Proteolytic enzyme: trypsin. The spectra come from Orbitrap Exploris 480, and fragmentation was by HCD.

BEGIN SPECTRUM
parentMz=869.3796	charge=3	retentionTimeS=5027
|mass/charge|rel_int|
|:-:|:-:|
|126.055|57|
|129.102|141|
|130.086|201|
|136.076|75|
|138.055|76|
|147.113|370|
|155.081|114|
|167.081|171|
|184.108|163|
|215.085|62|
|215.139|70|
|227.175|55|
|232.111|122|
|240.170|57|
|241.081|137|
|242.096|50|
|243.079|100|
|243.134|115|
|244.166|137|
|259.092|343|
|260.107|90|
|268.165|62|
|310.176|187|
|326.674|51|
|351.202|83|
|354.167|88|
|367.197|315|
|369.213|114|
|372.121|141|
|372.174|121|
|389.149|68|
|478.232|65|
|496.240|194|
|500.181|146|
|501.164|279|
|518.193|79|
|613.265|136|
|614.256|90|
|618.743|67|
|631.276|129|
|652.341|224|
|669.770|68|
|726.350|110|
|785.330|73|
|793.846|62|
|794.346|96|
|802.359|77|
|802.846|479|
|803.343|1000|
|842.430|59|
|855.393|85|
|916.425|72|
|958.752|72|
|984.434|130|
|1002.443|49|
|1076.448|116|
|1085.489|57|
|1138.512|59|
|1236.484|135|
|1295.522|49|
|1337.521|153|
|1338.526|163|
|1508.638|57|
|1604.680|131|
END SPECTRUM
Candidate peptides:
#1 QMEELIEEPGLTC[Carbamidomethyl]C[Carbamidomethyl]IC[Trioxidation]REGYK, 90%
Elemental formula: C106H172N28O40S4 | Calculated monoisotopic mass: 2605.1168 Da | Precursor mass error: +0.0 ppm | Share of listed intensity explained: 73%
Fragment matches:
| m/z | ion |
|---|---|
| 129.102 | y1-H2O |
| 130.086 | y1-NH3 |
| 136.076 | Y immonium |
| 147.113 | y1 |
| 155.081 | internal-PG |
| 215.139 | internal-LT |
| 227.175 | internal-LI |
| 232.111 | a2 |
| 241.081 | internal-EE-H2O |
| 242.096 | b2-H2O |
| 243.079 | b2-NH3 |
| 243.134 | internal-EL |
| 259.092 | internal-EE |
| 260.107 | b2 |
| 268.165 | internal-PGL |
| 310.176 | y2 |
| 326.674 | y5²⁺ |
| 354.167 | internal-EEL-H2O |
| 367.197 | y3 |
| 369.213 | internal-PGLT |
| 372.121 | b3-NH3 |
| 372.174 | internal-EEL |
| 389.149 | b3 |
| 478.232 | y4-H2O |
| 496.240 | y4 |
| 500.181 | b4-H2O |
| 501.164 | b4-NH3 |
| 518.193 | b4 |
| 613.265 | b5-H2O |
| 618.743 | y9²⁺ |
| 631.276 | b5 |
| 652.341 | y5 |
| 726.350 | b6-H2O |
| 785.330 | y6-H2O |
| 793.846 | y13-H2O²⁺ |
| 794.346 | y13-H2O²⁺ M+1 |
| 802.846 | y13²⁺ |
| 855.393 | b7-H2O |
| 916.425 | y7 |
| 984.434 | b8-H2O |
| 1002.443 | b8 |
| 1076.448 | y8 |
| 1138.512 | b10-H2O |
| 1236.484 | y9 |
| 1337.521 | y10 |
| 1338.526 | y10 M+1 |
| 1604.680 | y13 |